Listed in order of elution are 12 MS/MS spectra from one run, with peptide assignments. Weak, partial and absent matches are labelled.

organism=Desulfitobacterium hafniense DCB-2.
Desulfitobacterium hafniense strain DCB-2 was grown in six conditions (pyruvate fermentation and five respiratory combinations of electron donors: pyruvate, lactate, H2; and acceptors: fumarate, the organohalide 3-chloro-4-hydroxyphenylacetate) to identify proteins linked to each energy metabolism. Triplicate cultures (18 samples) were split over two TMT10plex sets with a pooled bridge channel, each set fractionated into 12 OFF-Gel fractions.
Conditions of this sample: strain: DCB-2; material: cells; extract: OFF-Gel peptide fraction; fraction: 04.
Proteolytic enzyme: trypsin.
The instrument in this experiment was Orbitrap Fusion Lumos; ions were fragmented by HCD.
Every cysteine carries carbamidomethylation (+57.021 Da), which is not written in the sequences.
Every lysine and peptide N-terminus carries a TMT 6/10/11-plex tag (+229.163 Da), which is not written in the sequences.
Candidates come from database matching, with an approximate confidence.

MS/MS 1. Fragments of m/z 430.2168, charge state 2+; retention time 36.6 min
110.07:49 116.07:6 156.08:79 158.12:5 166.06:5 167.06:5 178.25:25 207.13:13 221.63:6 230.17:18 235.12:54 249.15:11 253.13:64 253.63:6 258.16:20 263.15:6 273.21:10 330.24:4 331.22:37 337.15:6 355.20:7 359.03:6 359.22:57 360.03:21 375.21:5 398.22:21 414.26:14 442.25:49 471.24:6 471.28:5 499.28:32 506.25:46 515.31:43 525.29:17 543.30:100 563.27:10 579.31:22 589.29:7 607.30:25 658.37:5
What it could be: no peptide assigned

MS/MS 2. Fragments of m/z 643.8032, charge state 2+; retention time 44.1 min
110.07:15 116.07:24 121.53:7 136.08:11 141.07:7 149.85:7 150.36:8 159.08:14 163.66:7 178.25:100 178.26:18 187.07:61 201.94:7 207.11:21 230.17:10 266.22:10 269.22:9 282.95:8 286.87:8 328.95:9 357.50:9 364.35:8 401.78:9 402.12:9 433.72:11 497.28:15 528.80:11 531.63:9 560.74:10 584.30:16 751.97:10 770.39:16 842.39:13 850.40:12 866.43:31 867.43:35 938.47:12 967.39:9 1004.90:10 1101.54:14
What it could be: unidentified

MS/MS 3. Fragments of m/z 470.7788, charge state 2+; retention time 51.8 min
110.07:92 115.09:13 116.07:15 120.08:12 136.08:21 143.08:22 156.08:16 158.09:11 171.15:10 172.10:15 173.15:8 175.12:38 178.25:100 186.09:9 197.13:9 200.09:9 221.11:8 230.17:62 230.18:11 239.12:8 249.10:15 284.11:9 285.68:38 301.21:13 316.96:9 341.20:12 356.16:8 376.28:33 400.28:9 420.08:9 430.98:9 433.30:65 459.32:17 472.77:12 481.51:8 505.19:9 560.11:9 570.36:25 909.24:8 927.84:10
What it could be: unknown

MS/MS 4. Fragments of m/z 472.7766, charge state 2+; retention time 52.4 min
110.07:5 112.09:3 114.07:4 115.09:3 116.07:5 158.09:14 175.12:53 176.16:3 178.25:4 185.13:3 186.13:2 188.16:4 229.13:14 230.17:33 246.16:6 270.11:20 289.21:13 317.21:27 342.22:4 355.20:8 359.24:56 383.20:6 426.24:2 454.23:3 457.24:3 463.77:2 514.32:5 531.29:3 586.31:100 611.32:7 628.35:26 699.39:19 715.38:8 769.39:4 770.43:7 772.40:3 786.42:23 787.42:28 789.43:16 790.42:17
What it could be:
- SPGDIAR | 80%
Ions assigned: 586.31 (b(4)); 359.24 (y(3)); 175.12 (y(1)); 230.17 (whole tag); 317.21 (b(1)); 628.35 (y(6)); 270.11 (internal PGD); 699.39 (b(5)); 158.09 (y(1)-NH3); 229.13 (y(2)-NH3); 289.21 (a(1)); 770.43 (b(6)); 611.32 (y(6)-NH3); 383.20 (internal PGDI); 246.16 (y(2)); 342.22 (y(3)-NH3); 112.09 (R-NH3 immonium); 531.29 (y(5)); 185.13 (internal IA); 454.23 (internal PGDIA); 457.24 (y(4)-NH3); 463.77 (precursor-H2O++)

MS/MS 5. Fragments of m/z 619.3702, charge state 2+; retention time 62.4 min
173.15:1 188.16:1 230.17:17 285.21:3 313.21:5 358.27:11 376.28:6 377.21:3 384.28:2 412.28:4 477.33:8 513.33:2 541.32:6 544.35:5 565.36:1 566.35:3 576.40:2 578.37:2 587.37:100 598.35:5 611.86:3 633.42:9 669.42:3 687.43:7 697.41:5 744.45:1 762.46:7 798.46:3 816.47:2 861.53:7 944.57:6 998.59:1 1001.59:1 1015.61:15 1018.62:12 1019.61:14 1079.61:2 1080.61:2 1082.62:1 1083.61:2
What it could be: not identified

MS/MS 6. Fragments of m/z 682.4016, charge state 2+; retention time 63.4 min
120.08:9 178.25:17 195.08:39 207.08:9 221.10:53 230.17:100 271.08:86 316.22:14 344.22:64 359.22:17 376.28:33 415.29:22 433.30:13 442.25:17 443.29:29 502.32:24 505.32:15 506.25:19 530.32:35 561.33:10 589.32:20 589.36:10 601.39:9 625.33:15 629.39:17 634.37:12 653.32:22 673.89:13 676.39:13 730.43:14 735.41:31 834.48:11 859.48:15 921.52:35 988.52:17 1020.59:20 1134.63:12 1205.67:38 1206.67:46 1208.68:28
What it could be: no reliable match

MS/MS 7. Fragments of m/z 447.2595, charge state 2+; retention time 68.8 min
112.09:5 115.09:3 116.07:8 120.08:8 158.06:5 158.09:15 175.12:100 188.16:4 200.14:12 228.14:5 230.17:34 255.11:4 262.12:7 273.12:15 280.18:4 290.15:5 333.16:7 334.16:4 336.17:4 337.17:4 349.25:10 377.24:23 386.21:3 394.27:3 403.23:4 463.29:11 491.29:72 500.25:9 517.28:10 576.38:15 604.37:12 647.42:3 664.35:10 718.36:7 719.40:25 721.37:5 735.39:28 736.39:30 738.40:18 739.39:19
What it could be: no confident match

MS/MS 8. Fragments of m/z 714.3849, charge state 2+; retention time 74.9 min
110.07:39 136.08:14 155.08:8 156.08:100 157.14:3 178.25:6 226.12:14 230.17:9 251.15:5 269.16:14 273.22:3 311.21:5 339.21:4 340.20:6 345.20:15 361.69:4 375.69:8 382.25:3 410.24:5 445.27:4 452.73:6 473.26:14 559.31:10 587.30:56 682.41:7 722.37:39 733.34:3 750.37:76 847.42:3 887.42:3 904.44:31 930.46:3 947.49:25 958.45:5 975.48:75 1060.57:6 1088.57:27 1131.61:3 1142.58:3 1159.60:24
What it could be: no reliable match

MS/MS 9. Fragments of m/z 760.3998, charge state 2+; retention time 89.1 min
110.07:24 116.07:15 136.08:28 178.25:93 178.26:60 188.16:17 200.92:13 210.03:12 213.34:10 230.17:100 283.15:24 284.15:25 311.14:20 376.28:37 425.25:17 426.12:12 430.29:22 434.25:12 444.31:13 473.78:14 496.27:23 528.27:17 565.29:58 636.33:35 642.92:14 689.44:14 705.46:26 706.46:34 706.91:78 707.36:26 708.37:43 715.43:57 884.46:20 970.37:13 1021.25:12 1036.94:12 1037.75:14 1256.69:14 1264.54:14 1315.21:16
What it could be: no peptide assigned

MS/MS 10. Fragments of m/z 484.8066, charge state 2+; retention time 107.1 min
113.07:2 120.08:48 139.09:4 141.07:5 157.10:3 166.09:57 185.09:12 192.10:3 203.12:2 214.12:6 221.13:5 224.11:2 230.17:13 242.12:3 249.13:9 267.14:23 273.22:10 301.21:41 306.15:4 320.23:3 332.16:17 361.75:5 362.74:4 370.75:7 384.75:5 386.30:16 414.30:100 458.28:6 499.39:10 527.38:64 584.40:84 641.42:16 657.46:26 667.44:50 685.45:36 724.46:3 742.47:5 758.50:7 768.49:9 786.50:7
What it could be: none found

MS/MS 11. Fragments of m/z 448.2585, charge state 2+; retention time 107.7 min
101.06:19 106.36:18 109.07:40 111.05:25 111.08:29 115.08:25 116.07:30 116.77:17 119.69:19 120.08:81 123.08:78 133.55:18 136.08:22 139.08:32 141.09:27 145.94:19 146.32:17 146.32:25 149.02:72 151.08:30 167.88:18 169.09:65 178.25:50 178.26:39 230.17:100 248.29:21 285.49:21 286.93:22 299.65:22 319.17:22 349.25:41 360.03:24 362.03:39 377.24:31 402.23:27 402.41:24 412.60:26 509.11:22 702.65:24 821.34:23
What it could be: none found

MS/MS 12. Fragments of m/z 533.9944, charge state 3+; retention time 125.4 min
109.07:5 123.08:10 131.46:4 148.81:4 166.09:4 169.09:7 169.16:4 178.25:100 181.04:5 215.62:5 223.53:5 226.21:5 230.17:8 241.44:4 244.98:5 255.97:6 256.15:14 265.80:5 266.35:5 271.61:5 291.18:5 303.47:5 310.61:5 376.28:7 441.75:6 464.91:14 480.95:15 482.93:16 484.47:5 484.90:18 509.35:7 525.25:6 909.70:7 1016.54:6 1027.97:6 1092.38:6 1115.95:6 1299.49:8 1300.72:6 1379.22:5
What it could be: not identified